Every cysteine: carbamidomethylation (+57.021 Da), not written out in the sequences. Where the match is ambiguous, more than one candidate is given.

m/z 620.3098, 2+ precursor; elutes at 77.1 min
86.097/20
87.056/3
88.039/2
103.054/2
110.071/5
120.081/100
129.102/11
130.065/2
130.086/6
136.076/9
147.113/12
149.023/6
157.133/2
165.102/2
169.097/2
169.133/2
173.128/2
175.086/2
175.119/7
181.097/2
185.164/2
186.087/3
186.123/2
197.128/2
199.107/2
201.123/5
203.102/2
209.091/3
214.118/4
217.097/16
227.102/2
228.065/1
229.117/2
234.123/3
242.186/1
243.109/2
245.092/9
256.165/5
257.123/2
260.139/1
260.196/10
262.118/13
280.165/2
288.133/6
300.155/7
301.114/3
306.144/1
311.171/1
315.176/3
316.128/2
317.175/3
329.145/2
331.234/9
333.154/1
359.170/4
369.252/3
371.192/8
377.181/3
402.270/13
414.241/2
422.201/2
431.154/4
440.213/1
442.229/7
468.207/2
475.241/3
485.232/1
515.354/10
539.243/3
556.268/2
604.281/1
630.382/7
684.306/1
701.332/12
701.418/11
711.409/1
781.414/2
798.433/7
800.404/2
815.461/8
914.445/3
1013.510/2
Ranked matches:
1) EPVNVPEWNR	highly likely
Formula: C55H82N16O17
Calculated mass: 1238.6044 Da
Share of listed intensity explained: 10%
Cleavages seen: 7 of 9
From protein: NADH dehydrogenase [ubiquinone] 1 beta subcomplex subunit 6 (G4VSL8)
Residues: 80-89
What each peak is: imm(N) = 87.056; y1+ = 175.119; a2+ = 199.107; b2-H2O+ = 209.091; b2+ = 227.102; b4-H2O+ = 422.201; b4+ = 440.213; y3+ = 475.241; y4+ = 604.281; y5-NH3+ = 684.306; y5+ = 701.332; y6+ = 800.404; y7+ = 914.445; y8+ = 1013.510

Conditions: Taxon: Schistosoma mansoni. Peptides were generated by digestion with trypsin.